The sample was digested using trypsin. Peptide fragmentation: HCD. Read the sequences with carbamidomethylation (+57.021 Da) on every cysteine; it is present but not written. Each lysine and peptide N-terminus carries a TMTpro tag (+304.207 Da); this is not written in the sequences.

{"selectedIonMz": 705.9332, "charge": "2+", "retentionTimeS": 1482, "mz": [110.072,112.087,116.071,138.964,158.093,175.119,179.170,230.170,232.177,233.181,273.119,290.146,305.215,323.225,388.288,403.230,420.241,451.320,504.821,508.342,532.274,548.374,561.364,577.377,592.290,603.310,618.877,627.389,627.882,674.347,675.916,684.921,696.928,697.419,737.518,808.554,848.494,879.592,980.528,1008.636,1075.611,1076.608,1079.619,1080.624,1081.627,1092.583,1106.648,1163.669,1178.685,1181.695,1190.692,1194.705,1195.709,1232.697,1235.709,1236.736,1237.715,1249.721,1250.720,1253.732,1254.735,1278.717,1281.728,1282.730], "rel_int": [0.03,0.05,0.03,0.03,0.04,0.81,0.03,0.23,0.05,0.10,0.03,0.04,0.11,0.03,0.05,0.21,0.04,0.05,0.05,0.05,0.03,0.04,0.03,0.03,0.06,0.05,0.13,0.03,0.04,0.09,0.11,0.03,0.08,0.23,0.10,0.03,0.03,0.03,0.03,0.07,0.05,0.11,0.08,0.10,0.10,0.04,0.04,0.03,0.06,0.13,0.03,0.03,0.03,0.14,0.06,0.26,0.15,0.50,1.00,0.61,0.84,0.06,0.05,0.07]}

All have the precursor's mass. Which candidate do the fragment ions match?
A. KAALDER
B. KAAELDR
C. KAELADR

Option B: KAAELDR. Totals of matched b and y ions: 9 for A, 14 for B and 9 for C.

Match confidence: 99%
Peak annotations: immonium R-NH3 at 112.087, y1-NH3 at 158.093, y1 at 175.119, y2-NH3 at 273.119, y2 at 290.146, cleaved tag at 305.215, y3 at 403.230, b4^2 at 504.821, y4 at 532.274, b5^2 at 561.364, y5 at 603.310, b6^2 at 618.877, y6 at 674.347, precursor-H2O^2 at 696.928, precursor-NH3^2 at 697.419, b1 at 737.518, b2 at 808.554, b3 at 879.592, b4 at 1008.636, b6 at 1236.736